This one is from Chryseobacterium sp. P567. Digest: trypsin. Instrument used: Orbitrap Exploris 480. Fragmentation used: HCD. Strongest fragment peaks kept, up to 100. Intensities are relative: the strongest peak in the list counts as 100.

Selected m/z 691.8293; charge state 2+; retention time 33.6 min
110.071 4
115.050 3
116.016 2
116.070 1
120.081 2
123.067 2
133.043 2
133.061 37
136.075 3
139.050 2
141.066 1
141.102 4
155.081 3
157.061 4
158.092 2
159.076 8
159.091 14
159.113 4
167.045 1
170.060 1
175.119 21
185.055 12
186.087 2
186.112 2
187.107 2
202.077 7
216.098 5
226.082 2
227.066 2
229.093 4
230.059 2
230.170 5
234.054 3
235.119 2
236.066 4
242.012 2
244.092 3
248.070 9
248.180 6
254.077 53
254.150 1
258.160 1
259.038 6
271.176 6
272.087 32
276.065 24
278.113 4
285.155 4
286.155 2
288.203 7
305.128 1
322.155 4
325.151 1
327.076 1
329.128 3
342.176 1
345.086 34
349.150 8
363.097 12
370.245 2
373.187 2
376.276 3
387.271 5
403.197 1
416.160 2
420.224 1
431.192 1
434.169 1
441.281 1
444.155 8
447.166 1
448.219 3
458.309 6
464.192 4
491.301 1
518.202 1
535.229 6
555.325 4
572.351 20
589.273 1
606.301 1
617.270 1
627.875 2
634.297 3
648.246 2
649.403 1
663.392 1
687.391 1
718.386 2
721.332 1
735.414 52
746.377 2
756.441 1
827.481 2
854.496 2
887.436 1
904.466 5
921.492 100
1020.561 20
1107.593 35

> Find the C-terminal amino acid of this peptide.
Arginine, i.e. R.

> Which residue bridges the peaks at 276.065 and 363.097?
Spacing 87.032 -> serine (S), residue mass 87.032.

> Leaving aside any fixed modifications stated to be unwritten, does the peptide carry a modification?
Yes. Modification list: carbamidomethylation on C2.

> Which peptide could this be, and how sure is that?
DC(+57.02)SVWYNAVIR
Conf.: 99%

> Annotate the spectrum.
175.119 = y1, 288.203 = y2, 387.271 = y3, 458.309 = y4, 572.351 = y5, 735.414 = y6, 921.492 = y7, 1020.561 = y8, 1107.593 = y9, 276.065 = b2, 363.097 = b3, 648.246 = b5, 158.092 = y1-NH3, 271.176 = y2-NH3, 370.245 = y3-NH3, 441.281 = y4-NH3, 555.325 = y5-NH3, 718.386 = y6-NH3, 904.466 = y7-NH3, 345.086 = b3-H2O, 444.155 = b4-H2O, 248.070 = a2, 159.113 = int. SV-CO, 186.087 = int. NA, 187.107 = int. SV, 258.160 = int. VW-CO, 278.113 = int. YN, 285.155 = int. NAV, 286.155 = int. VW, 349.150 = int. YNA, 373.187 = int. SVW, 448.219 = int. YNAV, 464.192 = int. WYN, 535.229 = int. WYNA, 133.043 = immonium C(cam), 136.075 = immonium Y, 159.091 = immonium W

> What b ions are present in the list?
b2, b3 and b5.

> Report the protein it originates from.
Gamma carbonic anhydrase family protein (EG352_11335, A0A1Z3W4E7, Chryseobacterium indologenes), residues 35 to 45; the same sequence is also encoded elsewhere (other genes: 1).

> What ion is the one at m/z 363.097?
m/z 363.097 = b3; the first 3 residues (DCS), charge 1+.